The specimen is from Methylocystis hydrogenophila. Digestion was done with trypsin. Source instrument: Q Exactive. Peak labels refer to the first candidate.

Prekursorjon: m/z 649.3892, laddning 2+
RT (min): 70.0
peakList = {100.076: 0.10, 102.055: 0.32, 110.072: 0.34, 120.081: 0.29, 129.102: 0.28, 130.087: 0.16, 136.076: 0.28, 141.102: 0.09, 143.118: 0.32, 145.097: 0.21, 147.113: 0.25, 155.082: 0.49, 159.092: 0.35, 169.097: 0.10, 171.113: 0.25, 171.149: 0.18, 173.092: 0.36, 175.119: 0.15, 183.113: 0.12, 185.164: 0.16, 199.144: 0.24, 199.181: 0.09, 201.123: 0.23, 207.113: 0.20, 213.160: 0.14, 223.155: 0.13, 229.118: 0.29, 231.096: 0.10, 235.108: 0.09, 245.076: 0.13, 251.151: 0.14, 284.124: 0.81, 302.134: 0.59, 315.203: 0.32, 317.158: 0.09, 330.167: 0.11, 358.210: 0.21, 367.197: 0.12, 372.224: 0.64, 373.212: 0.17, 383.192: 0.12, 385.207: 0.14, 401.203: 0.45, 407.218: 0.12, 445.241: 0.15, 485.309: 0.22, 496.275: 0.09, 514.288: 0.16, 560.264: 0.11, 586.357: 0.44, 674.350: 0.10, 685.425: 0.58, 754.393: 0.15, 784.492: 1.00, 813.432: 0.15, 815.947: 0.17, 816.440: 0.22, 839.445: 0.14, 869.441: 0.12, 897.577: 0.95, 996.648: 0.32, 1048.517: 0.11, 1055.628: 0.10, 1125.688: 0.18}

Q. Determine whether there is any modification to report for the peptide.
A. No, none.

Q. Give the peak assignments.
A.
147.113  y1 +K
315.203  y3 +PA
372.224  y4 +G
485.309  y5 +I
586.357  y6 +T
685.425  y7 +V
784.492  y8 +V
897.577  y9 +I
996.648  y10 +V
1125.688  y11 +E
173.092  b2 +AT
302.134  b3 +E
401.203  b4 +V
514.288  b5 +I
129.102  y1-18
130.087  y1-17
201.123  y2-17
155.082  b2-18
284.124  b3-18
383.192  b4-18
496.275  b5-18
145.097  a2
141.102  PA-28 internal
143.118  IG-28 internal
169.097  PA internal
171.113  IG internal
171.149  VV-28 internal
185.164  VI-28 internal
199.144  VV internal
213.160  VI internal
229.118  EV internal
231.096  TE internal
330.167  TEV internal
102.055  E immonium

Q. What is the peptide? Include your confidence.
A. ATEVIVVTIGPAK
Assignment confidence: confident

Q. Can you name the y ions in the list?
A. y1, y3, y4, y5, y6, y7, y8, y9, y10 and y11.

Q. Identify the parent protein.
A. Electron transfer flavoprotein subunit beta (F7D13_09250, A0ABX6EHG5, Methylocystis rosea), residues 55 to 67; number of other genes with the same peptide: 1.

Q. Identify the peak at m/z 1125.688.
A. The ion observed at m/z 1125.688 is y11. It represents the last 11 residues (EVIVVTIGPAK), charge 1+.

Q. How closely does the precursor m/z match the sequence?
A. Calculated m/z: 649.3899; error: -1.1 ppm.